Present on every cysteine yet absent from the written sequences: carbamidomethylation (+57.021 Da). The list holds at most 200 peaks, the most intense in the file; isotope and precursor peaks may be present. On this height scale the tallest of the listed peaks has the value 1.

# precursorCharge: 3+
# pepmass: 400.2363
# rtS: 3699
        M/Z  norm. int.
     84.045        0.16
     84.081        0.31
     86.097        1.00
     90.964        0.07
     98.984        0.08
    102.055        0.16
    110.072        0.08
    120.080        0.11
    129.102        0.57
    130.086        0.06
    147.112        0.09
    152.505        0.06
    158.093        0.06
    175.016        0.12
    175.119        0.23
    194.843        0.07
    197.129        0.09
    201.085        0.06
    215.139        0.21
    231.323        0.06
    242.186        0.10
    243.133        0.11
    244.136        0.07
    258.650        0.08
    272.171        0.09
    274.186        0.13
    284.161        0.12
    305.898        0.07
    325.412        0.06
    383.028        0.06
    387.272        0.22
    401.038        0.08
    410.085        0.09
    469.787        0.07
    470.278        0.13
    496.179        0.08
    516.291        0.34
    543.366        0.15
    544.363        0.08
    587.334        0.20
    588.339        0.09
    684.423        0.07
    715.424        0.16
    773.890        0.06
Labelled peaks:
  84.045 immonium E-H2O
  84.081 immonium K-NH3
  86.097 immonium L/I
  102.055 immonium E
  120.080 immonium F
  158.093 y1-NH3+
  175.119 y1+
  215.139 a2+
  242.186 internal IK
  243.133 b2+
  258.650 y4++
  272.171 y2+
  470.278 y8-NH3++
  516.291 y4+
  587.334 y5+
  588.339 y5+ isotope
  715.424 y6+
Peptide: LEQIKAPFPR
Estimated confidence: 99%
Modified residues: none; Formula: C56H91N15O14; Explained intensity: 56%; Taxon: Bacillus atrophaeus; Measured neutral mass: 1197.687 Da; Order taken from the database: L1-E2, Q3-I4, P7-F8

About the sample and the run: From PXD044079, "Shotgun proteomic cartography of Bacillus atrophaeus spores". Sample from Bacillus atrophaeus ATCC 9372. Shotgun proteomics was used to catalogue the proteome of Bacillus atrophaeus spores, a biological indicator used to test decontamination procedures. Four spore protein samples were analysed. Sample conditions: strain: ATCC 9372; material: spores; extract: SDS-PAGE single band, trypsin digest. Digestion enzyme: trypsin. The peptides were measured on Q Exactive HF.